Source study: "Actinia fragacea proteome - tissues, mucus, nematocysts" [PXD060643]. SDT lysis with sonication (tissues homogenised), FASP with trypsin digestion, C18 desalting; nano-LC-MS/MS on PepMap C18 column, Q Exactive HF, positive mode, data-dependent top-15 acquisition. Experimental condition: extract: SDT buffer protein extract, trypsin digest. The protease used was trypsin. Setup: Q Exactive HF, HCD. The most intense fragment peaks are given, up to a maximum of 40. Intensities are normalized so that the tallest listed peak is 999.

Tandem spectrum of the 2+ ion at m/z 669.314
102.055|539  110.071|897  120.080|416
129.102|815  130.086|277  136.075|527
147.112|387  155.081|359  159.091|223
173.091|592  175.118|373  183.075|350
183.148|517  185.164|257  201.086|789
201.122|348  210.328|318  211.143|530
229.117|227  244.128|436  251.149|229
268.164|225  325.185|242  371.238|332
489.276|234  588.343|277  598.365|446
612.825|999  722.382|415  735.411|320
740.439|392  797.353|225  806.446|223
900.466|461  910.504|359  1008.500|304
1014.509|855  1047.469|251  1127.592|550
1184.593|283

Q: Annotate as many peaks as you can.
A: 175.118 -> y_1+ +R; 489.276 -> y_4+ +NIS; 588.343 -> y_5+ +V; 735.411 -> y_6+ +F; 806.446 -> y_7+ +A; 1008.500 -> y_9+ +SD; 201.086 -> b_2+ +EA; 183.075 -> b_2-H2O+; 102.055 -> a_1+; 173.091 -> a_2+; 120.080 -> imm. F

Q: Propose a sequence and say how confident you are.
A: EAESDAFVNISR
How sure: probable, 90%

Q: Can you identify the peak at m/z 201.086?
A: m/z 201.086 is assigned as b_2+, that is, the first 2 residues (EA), charge 1+.

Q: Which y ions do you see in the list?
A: y1, y4, y5, y6, y7 and y9.

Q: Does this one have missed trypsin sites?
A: None.